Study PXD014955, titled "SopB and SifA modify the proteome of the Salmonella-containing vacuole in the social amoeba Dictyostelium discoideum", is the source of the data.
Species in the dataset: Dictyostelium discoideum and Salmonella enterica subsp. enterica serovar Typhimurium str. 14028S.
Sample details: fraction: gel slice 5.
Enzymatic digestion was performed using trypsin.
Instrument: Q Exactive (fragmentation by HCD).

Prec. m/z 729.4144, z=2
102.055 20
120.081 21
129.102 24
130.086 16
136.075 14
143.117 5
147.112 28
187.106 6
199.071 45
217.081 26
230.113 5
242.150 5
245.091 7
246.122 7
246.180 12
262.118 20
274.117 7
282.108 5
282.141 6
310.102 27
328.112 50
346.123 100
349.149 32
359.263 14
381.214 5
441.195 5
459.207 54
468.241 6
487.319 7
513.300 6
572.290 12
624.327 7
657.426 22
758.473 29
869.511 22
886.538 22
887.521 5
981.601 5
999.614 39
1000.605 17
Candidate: [+42.0106]-SSEILQTGLQLVK
Reliability: confident
Close rivals: none close
Modifications: acetylation on the N-terminus; Theoretical neutral mass: 1456.8137 Da; Mass error: +0.4 ppm; Intensity explained: 73%; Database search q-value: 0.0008; Protein match: Arrestin domain-containing protein E (adcE, Q55GN8); Protein positions: 2-14; Organism: Dictyostelium discoideum
Peaks accounted for: 102.055 a1; 129.102 y1-H2O; 130.086 y1-NH3; 147.112 y1; 199.071 b2-H2O; 217.081 b2; 230.113 int QT; 242.150 int LQ; 246.180 y2; 328.112 b3-H2O; 346.123 b3; 359.263 y3; 441.195 b4-H2O; 459.207 b4; 487.319 y4; 572.290 b5; 657.426 y6; 758.473 y7; 869.511 y8-NH3; 886.538 y8; 981.601 y9-H2O; 999.614 y9